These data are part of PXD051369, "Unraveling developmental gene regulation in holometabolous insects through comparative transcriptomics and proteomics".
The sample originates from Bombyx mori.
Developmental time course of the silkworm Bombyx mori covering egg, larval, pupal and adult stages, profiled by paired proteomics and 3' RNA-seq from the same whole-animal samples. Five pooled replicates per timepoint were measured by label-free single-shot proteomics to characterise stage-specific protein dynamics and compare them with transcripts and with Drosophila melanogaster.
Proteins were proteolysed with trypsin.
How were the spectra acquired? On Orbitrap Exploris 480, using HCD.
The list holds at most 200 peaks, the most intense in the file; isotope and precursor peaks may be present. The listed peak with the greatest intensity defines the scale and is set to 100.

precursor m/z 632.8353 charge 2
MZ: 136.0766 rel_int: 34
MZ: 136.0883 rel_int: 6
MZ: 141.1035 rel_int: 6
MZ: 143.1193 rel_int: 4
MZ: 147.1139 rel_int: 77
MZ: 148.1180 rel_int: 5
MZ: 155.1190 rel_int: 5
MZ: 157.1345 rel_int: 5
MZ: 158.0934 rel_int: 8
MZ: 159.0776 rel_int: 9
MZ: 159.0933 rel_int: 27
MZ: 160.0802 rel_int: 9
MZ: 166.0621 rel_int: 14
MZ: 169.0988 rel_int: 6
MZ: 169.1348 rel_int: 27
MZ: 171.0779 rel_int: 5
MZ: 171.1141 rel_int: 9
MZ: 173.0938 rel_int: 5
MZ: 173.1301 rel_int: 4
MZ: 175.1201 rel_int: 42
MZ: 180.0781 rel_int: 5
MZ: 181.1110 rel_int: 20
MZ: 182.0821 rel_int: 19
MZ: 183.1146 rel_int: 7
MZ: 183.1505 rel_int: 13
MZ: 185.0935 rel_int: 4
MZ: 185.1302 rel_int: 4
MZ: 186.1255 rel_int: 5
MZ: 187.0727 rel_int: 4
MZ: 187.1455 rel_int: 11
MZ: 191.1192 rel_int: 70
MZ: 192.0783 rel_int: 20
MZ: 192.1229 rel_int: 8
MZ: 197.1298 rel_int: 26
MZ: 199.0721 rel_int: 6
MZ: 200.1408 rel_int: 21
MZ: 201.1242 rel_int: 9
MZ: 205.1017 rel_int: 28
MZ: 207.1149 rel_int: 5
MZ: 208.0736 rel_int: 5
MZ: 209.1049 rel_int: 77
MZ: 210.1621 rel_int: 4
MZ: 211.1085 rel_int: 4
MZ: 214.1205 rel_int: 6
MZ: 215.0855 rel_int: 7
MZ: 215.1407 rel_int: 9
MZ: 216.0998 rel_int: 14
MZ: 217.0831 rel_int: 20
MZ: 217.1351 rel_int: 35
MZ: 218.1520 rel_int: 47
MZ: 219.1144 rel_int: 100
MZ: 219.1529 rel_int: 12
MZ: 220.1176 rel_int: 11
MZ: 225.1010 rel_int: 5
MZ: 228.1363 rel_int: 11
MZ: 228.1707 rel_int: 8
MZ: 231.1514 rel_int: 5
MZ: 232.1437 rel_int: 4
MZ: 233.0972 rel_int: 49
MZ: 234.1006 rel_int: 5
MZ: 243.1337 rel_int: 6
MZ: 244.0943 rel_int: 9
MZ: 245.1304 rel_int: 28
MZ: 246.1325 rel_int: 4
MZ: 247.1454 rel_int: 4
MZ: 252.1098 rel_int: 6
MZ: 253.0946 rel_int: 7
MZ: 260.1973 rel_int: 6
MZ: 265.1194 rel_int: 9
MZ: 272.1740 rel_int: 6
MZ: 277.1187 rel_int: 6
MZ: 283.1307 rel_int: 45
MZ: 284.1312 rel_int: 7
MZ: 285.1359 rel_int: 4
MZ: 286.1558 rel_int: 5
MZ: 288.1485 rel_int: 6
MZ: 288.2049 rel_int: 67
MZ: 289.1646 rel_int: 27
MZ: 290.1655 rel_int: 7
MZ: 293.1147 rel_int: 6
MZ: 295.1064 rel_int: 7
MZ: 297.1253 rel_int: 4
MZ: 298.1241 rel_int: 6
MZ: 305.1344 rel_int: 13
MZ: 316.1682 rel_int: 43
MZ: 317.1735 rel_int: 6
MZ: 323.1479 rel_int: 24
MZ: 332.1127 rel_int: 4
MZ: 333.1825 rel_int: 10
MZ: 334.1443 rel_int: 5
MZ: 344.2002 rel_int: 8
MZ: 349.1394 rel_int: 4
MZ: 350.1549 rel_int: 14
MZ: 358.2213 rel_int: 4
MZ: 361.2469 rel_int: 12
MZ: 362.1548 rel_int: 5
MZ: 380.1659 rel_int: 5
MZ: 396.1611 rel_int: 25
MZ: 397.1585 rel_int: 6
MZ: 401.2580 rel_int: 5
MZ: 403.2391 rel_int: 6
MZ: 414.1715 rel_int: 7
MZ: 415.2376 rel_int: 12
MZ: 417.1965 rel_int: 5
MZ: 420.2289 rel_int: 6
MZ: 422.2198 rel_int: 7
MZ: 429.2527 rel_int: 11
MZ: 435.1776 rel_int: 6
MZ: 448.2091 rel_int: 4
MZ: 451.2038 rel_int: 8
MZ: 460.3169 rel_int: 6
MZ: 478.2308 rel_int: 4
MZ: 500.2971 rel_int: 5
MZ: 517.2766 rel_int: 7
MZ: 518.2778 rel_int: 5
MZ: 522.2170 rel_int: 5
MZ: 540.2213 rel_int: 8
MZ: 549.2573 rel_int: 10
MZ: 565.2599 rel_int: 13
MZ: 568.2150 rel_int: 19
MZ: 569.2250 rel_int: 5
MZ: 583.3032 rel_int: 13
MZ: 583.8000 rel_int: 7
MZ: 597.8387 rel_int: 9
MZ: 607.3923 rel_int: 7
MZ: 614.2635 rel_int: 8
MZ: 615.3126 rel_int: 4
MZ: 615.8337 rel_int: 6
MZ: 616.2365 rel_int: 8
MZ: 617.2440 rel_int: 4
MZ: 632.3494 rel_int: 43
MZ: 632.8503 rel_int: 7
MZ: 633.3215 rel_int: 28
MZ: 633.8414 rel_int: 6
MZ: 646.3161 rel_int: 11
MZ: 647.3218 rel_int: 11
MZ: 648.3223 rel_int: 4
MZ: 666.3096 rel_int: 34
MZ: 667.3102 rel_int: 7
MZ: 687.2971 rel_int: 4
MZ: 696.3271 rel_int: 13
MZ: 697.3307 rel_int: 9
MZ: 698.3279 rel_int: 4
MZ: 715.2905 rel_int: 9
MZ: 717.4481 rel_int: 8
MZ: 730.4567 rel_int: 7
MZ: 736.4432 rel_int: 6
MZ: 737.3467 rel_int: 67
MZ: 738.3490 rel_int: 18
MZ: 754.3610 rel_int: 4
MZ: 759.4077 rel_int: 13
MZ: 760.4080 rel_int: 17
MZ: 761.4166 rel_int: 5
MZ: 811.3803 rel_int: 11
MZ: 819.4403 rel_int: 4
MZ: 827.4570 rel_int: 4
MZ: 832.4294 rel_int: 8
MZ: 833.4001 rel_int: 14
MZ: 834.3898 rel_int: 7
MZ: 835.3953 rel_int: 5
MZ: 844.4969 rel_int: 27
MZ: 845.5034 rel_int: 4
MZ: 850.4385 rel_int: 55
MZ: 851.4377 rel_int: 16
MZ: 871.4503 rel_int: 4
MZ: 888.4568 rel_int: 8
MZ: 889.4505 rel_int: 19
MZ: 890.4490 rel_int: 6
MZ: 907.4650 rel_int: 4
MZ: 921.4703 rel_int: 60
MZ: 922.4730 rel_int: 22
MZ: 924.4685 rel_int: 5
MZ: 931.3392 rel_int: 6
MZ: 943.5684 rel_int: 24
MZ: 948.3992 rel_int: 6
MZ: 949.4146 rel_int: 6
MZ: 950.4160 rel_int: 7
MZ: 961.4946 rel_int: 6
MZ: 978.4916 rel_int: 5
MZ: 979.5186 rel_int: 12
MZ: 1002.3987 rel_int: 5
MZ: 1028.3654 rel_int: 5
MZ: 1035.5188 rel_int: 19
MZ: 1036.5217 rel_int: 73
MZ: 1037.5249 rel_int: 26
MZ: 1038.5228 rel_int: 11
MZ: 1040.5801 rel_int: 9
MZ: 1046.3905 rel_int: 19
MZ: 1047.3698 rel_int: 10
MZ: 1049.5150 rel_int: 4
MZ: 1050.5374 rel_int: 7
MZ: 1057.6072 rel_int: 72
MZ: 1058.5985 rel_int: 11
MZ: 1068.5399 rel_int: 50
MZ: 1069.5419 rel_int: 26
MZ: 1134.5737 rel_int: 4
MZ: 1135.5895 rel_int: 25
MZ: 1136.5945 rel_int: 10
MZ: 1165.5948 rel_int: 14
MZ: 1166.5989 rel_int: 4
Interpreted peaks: 737.3467 is y(7); 921.4703 is y(9); 850.4385 is y(8); 1068.5399 is y(10); 316.1682 is int PFA; 175.1201 is y(1); 666.3096 is y(6); 169.1348 is a(2); 197.1298 is b(2); 1069.5419 is y(10) 13C; 922.4730 is y(9) 13C; 738.3490 is y(7) 13C; 851.4377 is y(8) 13C; 1165.5948 is y(11); 833.4001 is y(8)-NH3; 565.2599 is y(5); 583.3032 is y(11) 2+; 415.2376 is b(4); 429.2527 is int PFAL; 158.0934 is y(1)-NH3; 344.2002 is b(3); 832.4294 is y(8)-H2O; 667.3102 is y(6) 13C; 1050.5374 is y(10)-H2O; 583.8000 is y(11) 2+ 13C; 317.1735 is int PFA 13C; 403.2391 is int FALA; 286.1558 is y(2)-H2O; 478.2308 is y(4); 1166.5989 is y(11) 13C
Best candidate: VPFALATSSSER
Probability: 0.99
Other candidates: n/a
Modifications: none | Precursor error: +8.0 ppm | Share of listed intensity explained: 22% | Bonds covered: 9 of 11 | From protein: Pseudouridine-5'-phosphatase (A0A8R2ANG6) | Precursor neutral mass: 1263.656 Da | Residues the ladder does not order: S9-E11
Apparently also in the isolation window: AHNVNTLLDLR (2+, m/z 633.36): 209.1049 is b(2); 288.2049 is y(2); 323.1479 is b(3); 422.2198 is b(4); 844.4969 is y(7); 943.5684 is y(8); 1057.6072 is y(9)